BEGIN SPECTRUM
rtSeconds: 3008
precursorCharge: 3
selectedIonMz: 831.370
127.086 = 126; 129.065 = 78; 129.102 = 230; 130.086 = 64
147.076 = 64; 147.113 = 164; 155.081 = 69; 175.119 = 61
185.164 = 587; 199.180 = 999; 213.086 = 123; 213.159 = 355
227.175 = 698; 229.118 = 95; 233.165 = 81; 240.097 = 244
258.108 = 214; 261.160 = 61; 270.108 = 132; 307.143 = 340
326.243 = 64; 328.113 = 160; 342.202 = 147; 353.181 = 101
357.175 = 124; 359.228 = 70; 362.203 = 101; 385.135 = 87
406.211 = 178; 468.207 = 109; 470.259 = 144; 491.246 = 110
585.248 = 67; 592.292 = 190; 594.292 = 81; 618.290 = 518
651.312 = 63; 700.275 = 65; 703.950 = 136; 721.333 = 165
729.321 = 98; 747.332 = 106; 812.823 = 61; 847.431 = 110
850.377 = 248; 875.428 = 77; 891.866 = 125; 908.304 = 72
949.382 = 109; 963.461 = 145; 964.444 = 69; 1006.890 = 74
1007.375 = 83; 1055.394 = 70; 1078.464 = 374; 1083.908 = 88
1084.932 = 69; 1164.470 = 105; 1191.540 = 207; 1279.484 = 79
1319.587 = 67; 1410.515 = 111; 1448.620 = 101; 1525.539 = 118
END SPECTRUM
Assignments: 147.113 -> y1 +K, 307.143 -> y2 +C(+57.02), 406.211 -> y3 +V, 618.290 -> y5 +PD, 747.332 -> y6 +E, 875.428 -> y7 +K, 891.866 -> y15 2+, 949.382 -> y16 2+ +D, 1006.890 -> y17 2+ +D, 227.175 -> b2 +II, 326.243 -> b3 +V, 129.102 -> y1-H2O, 130.086 -> y1-NH3, 729.321 -> y6-H2O, 199.180 -> a2, 270.108 -> int(GPD), 328.113 -> int(PDD), 385.135 -> int(GPDD), 585.248 -> int(PDDSAV)
Rank 1: IIVGPDDSAVDMDEC(+57.02)KEPDVC(+57.02)K
Probability: 99%
Formula: C102H166N26O40S3; Explained intensity: 42%; Cleavages seen: 11 of 21; Protein: Fibrillin-1 (FBN1, P35555); Position in protein: 2117-2138; Taxon: Homo sapiens; Observed mass: 2491.088 Da

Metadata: The sample was obtained from Homo sapiens. Sample conditions: clinical group: histologically normal; time: adult; material: ovary; extract: basic reversed-phase peptide fractionation; method: basic reversed-phase fractionation, LTQ Orbitrap Elite; fraction: 22. The peptide ions were fragmented by HCD.